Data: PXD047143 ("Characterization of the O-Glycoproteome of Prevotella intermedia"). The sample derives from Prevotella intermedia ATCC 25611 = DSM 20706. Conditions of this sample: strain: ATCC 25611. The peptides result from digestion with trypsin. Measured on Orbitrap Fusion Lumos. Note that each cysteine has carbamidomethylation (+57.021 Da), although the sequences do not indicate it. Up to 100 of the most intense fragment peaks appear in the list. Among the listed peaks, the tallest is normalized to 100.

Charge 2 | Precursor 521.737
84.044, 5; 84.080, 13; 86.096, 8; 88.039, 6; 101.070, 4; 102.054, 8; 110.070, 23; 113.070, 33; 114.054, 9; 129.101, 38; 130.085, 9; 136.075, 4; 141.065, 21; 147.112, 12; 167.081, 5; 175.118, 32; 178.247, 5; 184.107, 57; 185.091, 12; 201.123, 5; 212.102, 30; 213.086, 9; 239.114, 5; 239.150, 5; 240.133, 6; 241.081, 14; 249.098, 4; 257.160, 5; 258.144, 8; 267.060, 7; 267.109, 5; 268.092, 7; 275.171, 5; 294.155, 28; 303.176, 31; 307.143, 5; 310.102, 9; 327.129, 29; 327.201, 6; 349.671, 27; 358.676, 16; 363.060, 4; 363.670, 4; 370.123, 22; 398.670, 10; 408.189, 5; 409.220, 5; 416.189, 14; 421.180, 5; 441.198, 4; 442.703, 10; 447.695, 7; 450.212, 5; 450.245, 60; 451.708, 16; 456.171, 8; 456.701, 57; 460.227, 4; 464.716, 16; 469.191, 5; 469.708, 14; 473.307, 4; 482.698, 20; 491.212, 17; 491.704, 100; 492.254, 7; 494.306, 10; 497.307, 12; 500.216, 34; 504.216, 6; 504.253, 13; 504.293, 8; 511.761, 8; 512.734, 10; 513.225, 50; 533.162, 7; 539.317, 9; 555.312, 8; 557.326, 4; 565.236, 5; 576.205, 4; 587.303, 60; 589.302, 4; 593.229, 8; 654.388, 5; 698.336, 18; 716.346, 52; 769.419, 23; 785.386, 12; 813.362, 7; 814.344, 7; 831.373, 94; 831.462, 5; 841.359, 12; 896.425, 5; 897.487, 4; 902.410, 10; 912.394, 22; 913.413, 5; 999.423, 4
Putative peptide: [Delta:H(2)C(2)]-NADEHFQR
Conf.: highly likely, 85%
Close rivals: something else - less likely, 15%
Mods: an acetaldehyde adduct on the N-terminus | Explained intensity: 52% | Cleavages seen: 7 of 7 | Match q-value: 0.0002 | Neutral mass: 1041.459 Da | Order not fixed by the main ion series: none
Peak labels: 175.118: y1 | 303.176: y2 | 450.245: y3 | 587.303: y4 | 294.155: y4^2+ | 716.346: y5 | 358.676: y5^2+ | 831.373: y6 | 416.189: y6^2+ | 902.410: y7 | 451.708: y7^2+ | 141.065: b1 | 212.102: b2 | 327.129: b3 | 456.171: b4 | 593.229: b5 | 698.336: y5-18 | 349.671: y5-18^2+ | 813.362: y6-18 | 814.344: y6-17 | 442.703: y7-18^2+ | 310.102: b3-17 | 576.205: b5-17 | 113.070: a1 | 184.107: a2 | 565.236: a5 | 512.734: precursor-18^2+ | 513.225: precursor-17^2+ | 239.114: internal-EH-28 | 249.098: internal-EH-18 | 267.109: internal-EH | 84.044: imm(E-18) | 88.039: imm(D) | 101.070: imm(Q) | 102.054: imm(E) | 110.070: imm(H)